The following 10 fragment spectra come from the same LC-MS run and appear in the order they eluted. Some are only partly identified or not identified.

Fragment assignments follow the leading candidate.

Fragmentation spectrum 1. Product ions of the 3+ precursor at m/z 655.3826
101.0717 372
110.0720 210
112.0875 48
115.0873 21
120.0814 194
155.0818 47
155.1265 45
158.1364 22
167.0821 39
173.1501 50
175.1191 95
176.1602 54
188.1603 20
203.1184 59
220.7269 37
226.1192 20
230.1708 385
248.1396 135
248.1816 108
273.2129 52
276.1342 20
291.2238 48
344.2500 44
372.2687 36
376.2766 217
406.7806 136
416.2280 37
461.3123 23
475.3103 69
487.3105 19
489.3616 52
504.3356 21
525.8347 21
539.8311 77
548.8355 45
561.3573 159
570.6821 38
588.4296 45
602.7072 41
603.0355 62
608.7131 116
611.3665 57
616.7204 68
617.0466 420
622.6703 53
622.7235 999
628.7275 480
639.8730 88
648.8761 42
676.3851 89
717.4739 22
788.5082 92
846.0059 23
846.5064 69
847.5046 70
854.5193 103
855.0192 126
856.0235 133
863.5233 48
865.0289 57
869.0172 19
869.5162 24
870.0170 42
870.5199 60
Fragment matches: 376.2766: y1 +K[TMT6plex]; 489.3616: y2 +L; 588.4296: y3 +V; 717.4739: y4 +E; 788.5082: y5 +A; 372.2687: b2++ +[TMT6plex]-RK[TMT6plex]; 406.7806: b3-H3PO4++; 475.3103: b4-H3PO4++; 539.8311: b5-H3PO4++; 639.8730: b7-H3PO4++; 622.7235: precursor-H3PO4+++; 110.0720: imm. H; 112.0875: imm. R-NH3; 230.1708: cleaved tag
Peptide: [TMT6plex]-RK[TMT6plex]S[Phospho]HEAEVLK[TMT6plex]
How sure: 0.99

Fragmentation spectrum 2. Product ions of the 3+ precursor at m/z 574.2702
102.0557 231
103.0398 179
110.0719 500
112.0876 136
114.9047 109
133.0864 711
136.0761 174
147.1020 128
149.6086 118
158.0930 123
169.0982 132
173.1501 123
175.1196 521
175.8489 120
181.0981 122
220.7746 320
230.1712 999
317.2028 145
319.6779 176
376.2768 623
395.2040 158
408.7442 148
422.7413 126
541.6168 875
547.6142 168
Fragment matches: 175.1196: y1 +R; 395.2040: y3 +YG; 317.2028: b1 +[TMT6plex]-S; 422.7413: b5++; 158.0930: y1-NH3; 541.6168: precursor-H3PO4+++; 102.0557: imm. E; 112.0876: imm. R-NH3; 136.0761: imm. Y; 230.1712: cleaved tag
Peptide: [TMT6plex]-SLREES[Phospho]WEYGR
How sure: 0.85
Also possible: other - 0.15

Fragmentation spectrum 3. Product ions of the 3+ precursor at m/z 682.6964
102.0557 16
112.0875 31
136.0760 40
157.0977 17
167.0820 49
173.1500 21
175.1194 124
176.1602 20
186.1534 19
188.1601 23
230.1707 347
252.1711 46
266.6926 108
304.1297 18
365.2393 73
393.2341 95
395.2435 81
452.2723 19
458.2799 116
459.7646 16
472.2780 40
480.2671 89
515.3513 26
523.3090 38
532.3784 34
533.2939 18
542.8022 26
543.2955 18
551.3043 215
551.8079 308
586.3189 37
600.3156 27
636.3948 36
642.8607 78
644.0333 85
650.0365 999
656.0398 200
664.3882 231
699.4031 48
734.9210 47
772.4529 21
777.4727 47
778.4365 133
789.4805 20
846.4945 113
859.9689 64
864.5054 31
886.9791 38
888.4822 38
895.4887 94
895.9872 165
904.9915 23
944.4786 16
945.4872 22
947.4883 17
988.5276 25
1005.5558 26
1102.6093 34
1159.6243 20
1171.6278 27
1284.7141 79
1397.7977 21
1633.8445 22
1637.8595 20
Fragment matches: 175.1194: y1 +R; 532.3784: y2 +K[TMT6plex]; 266.6926: y2++; 789.4805: y4 +QE; 395.2435: y4++; 459.7646: y5++ +E; 1005.5558: y6 +S; 1102.6093: y7 +P; 551.8079: y7++; 393.2341: b1 +[TMT6plex]-Y; 480.2671: b2 +S; 551.3043: b3 +A; 664.3882: b4 +L; 777.4727: b5 +L; 944.4786: b6 +S[Phospho]; 515.3513: y2-NH3; 772.4529: y4-NH3; 988.5276: y6-NH3; 542.8022: y7-H2O++; 543.2955: y7-NH3++; 1171.6278: y8-H3PO4; 586.3189: y8-H3PO4++; 1284.7141: y9-H3PO4; 642.8607: y9-H3PO4++; 1397.7977: y10-H3PO4; 699.4031: y10-H3PO4++; 734.9210: y11-H3PO4++; 778.4365: y12-H3PO4++; 533.2939: b3-H2O; 846.4945: b6-H3PO4; 1159.6243: b9-H3PO4; 365.2393: a1; 452.2723: a2; 523.3090: a3; 636.3948: a4; 650.0365: precursor-H3PO4+++; 102.0557: imm. E; 112.0875: imm. R-NH3; 136.0760: imm. Y; 230.1707: cleaved tag
Peptide: [TMT6plex]-YSALLS[Phospho]PSEQEK[TMT6plex]R
How sure: 0.99

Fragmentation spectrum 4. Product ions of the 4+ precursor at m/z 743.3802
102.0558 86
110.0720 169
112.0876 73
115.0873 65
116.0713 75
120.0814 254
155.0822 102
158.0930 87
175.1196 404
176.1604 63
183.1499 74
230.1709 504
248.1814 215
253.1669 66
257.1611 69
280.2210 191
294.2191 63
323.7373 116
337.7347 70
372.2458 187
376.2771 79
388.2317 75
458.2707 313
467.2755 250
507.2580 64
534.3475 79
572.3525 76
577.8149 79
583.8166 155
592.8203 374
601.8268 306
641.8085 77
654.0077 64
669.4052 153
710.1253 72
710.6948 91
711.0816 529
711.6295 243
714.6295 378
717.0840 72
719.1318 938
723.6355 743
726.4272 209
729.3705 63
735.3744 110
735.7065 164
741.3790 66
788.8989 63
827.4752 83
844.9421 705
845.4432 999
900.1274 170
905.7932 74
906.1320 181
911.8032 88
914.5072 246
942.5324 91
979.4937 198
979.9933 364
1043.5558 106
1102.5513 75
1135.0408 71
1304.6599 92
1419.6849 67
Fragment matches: 175.1196: y1 +R; 388.2317: y3 +NV; 572.3525: y5 +LA; 669.4052: y6 +P; 726.4272: y7 +G; 827.4752: y8 +T; 914.5072: y9 +S; 1043.5558: y10 +E; 1304.6599: y12 +NF; 1419.6849: y13 +D; 844.9421: y15++ +LR; 979.4937: y18++ +GPD; 294.2191: b1++ +[TMT6plex]-K[TMT6plex]; 337.7347: b2++ +S; 507.2580: b5++ +S[Phospho]GD; 641.8085: b8++ +GPD; 158.0930: y1-NH3; 257.1611: y2-NH3; 372.2458: b3-H3PO4++; 458.2707: b5-H3PO4++; 592.8203: b8-H3PO4++; 1102.5513: b17-H3PO4++; 102.0558: imm. E; 112.0876: imm. R-NH3; 120.0814: imm. F; 230.1709: cleaved tag; 845.4432: y15++ iso1; 979.9933: y18++ iso1
Peptide: [TMT6plex]-K[TMT6plex]SS[Phospho]GDGPDLRDNFESTGPLANVR
How sure: 0.85
Also possible: [TMT6plex]-K[TMT6plex]S[Phospho]SGDGPDLRDNFESTGPLANVR - 0.15
These differ only in where the modification sits.

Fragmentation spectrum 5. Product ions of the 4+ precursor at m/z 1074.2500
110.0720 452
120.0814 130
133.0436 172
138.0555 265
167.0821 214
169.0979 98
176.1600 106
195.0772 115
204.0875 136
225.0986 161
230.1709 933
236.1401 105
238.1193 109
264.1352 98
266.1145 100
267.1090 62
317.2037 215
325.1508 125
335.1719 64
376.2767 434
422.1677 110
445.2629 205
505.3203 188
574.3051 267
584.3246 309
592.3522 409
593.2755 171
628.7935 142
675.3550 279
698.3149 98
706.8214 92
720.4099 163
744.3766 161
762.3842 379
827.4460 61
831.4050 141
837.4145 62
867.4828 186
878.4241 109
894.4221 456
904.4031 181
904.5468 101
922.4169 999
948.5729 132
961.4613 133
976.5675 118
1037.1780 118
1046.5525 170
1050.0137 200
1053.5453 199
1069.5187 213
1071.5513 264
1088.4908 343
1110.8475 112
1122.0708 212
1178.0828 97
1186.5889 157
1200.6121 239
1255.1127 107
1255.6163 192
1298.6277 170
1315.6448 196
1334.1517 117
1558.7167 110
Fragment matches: 376.2767: y1 +K[TMT6plex]; 505.3203: y2 +E; 592.3522: y3 +S; 720.4099: y4 +Q; 867.4828: y5 +F; 1053.5453: y7 +GE; 1200.6121: y8 +F; 1315.6448: y9 +D; 1558.7167: y12 +GAD; 1071.5513: y15++ +PK[TMT6plex]E; 1122.0708: y16++ +T; 1186.5889: y17++ +E; 1255.1127: y18++ +H; 1298.6277: y19++ +S; 1334.1517: y20++ +A; 317.2037: b1 +[TMT6plex]-S; 445.2629: b2 +Q; 574.3051: b3 +E; 675.3550: b4 +T; 762.3842: b5 +S; 922.4169: b6 +C[Carbamidomethyl]; 1178.0828: y17-NH3++; 744.3766: b5-H2O; 904.4031: b6-H2O; 1088.4908: b8-H3PO4; 894.4221: a6; 169.0979: int. PA; 225.0986: int. SH; 267.1090: int. HE; 827.4460: int. PK[TMT6plex]EGAD; 110.0720: imm. H; 120.0814: imm. F; 133.0436: imm. C(cam); 230.1709: cleaved tag; 1255.6163: y18++ iso1
Peptide: [TMT6plex]-SQETSC[Carbamidomethyl]PS[Phospho]PASSVASHETPK[TMT6plex]EGADDFGEFQSEK[TMT6plex]
How sure: 0.98

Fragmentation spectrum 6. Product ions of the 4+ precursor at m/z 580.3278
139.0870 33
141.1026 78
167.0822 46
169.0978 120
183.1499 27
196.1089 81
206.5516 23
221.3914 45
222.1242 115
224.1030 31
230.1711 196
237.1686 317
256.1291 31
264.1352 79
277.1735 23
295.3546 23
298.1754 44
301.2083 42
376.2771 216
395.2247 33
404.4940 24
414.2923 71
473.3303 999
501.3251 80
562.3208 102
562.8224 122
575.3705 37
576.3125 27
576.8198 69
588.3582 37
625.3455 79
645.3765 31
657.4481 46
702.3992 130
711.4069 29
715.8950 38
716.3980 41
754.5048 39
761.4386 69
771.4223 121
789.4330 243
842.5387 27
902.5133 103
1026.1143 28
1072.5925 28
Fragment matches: 376.2771: y1 +K[TMT6plex]; 473.3303: y2 +P; 237.1686: y2++; 657.4481: y4 +AL; 754.5048: y5 +P; 301.2083: b1 +[TMT6plex]-A; 414.2923: b2 +L; 501.3251: b3 +S; 588.3582: b4 +S; 645.3765: b5 +G; 702.3992: b6 +G; 789.4330: b7 +S; 902.5133: b8 +I; 771.4223: b7-H2O; 1072.5925: b10-H2O; 761.4386: a7; 141.1026: int. PA-CO; 169.0978: int. PA; 230.1711: cleaved tag
Peptide: [TMT6plex]-ALSSGGSITSPPLS[Phospho]PALPK[TMT6plex]
How sure: 0.45
Also possible: [TMT6plex]-ALSSGGSITS[Phospho]PPLSPALPK[TMT6plex] - 0.45; [TMT6plex]-ALSSGGSIT[Phospho]SPPLSPALPK[TMT6plex] - 0.05
These differ only in where the modification sits.

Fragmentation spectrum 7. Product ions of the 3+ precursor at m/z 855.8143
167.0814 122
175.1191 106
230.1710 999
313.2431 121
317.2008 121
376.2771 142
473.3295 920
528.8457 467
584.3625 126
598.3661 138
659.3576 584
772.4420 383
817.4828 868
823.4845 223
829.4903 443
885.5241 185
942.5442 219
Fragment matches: 376.2771: y1 +K[TMT6plex]; 473.3295: y2 +P; 528.8457: y5++ +PK[TMT6plex]E; 317.2008: b1 +[TMT6plex]-S; 659.3576: b4 +VNE; 772.4420: b5 +I; 885.5241: b6 +L; 942.5442: b7 +G; 584.3625: y3-H2O; 230.1710: cleaved tag
Peptide: [TMT6plex]-SVNEILGLAESS[Phospho]PK[TMT6plex]EPK[TMT6plex]
How sure: 0.75
Also possible: [TMT6plex]-SVNEILGLAES[Phospho]SPK[TMT6plex]EPK[TMT6plex] - 0.20
These differ only in where the modification sits.

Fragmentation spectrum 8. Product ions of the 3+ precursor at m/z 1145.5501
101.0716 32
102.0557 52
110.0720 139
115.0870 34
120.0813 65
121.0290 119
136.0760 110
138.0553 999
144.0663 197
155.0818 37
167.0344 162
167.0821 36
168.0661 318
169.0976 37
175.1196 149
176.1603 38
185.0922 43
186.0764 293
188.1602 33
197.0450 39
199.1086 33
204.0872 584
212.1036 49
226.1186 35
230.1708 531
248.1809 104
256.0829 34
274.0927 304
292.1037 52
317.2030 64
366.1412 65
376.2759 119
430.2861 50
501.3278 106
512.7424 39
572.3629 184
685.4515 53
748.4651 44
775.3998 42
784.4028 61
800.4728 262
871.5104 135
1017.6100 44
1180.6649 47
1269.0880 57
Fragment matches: 175.1196: y1 +R; 1017.6100: y6; 1180.6649: y7 +Y; 784.4028: y10++ +EEE; 317.2030: b1 +[TMT6plex]-S; 430.2861: b2 +L; 501.3278: b3 +A; 572.3629: b4 +A; 685.4515: b5 +L; 800.4728: b6 +D; 871.5104: b7 +A; 775.3998: y10-H2O++; 1269.0880: y19-H3PO4++; 102.0557: imm. E; 136.0760: imm. Y; 230.1708: cleaved tag
Peptide: [TMT6plex]-SLAALDALNT[Phospho]DDENDEEEYEAWK[TMT6plex]VR
How sure: 0.90

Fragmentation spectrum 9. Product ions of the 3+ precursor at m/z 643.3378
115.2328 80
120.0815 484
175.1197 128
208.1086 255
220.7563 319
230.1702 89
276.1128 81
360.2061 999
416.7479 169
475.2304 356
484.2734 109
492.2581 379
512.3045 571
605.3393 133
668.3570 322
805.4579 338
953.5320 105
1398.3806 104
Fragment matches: 175.1197: y1 +R; 492.2581: y4 +PGY; 605.3393: y5 +L; 805.4579: y7 +SL; 512.3045: b4; 475.2304: y4-NH3; 668.3570: b6-H3PO4; 120.0815: imm. F; 230.1702: cleaved tag
Peptide: [TMT6plex]-AGPGSS[Phospho]PLFSLLPGYR
How sure: 0.75
Also possible: [TMT6plex]-AGPGS[Phospho]SPLFSLLPGYR - 0.15
These differ only in where the modification sits.

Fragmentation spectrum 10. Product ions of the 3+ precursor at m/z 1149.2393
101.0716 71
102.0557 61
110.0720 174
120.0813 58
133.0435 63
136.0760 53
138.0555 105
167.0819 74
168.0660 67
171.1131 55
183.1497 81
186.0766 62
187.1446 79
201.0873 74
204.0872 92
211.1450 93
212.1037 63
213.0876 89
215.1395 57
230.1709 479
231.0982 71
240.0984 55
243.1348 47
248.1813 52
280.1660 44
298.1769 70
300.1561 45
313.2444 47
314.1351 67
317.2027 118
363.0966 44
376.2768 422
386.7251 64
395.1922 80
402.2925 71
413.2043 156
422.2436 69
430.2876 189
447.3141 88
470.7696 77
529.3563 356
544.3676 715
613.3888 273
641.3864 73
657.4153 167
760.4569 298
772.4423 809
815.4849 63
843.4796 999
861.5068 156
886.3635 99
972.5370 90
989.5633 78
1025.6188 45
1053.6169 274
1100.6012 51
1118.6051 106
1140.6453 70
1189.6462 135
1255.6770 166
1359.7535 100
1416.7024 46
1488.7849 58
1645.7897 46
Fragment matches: 376.2768: y1 +K[TMT6plex]; 447.3141: y2 +A; 544.3676: y3 +P; 317.2027: b1 +[TMT6plex]-S; 430.2876: b2 +L; 529.3563: b3 +V; 657.4153: b4 +Q; 772.4423: b5 +D; 843.4796: b6 +A; 1053.6169: b8 +PL; 1140.6453: b9 +S; 1255.6770: b10 +D; 1645.7897: b13 +C[Carbamidomethyl]TE; 613.3888: y4-H3PO4; 760.4569: y5-H3PO4; 861.5068: y6-H3PO4; 989.5633: y7-H3PO4; 1118.6051: y8-H3PO4; 1189.6462: y9-H3PO4; 1359.7535: y11-H3PO4; 1488.7849: y12-H3PO4; 402.2925: a2; 815.4849: a6; 1025.6188: a8; 171.1131: int. GL; 183.1497: int. PL-CO; 187.1446: int. TI-CO; 201.0873: int. AE; 211.1450: int. PL; 213.0876: int. TE-H2O; 215.1395: int. TI; 231.0982: int. TE; 243.1348: int. IE; 280.1660: int. PLS-H2O; 298.1769: int. PLS; 300.1561: int. IEG; 363.0966: int. SDC[Carbamidomethyl]; 413.2043: int. PLSD; 101.0716: imm. Q; 102.0557: imm. E; 120.0813: imm. F; 133.0435: imm. C(cam); 230.1709: cleaved tag
Peptide: [TMT6plex]-SLVQDAPLSDC[Carbamidomethyl]TETIEGLAEQTFS[Phospho]PAK[TMT6plex]
How sure: 0.99

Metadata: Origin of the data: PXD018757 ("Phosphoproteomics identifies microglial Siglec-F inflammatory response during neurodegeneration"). Taxonomy: Mus musculus. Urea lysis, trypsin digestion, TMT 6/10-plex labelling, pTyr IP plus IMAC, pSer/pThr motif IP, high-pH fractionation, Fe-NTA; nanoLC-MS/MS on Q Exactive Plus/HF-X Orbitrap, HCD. Sample details: method: TMT labelled, phosphopeptide enrichment, LC-MS/MS. Cleavage enzyme: trypsin. The spectra were recorded with HCD fragmentation.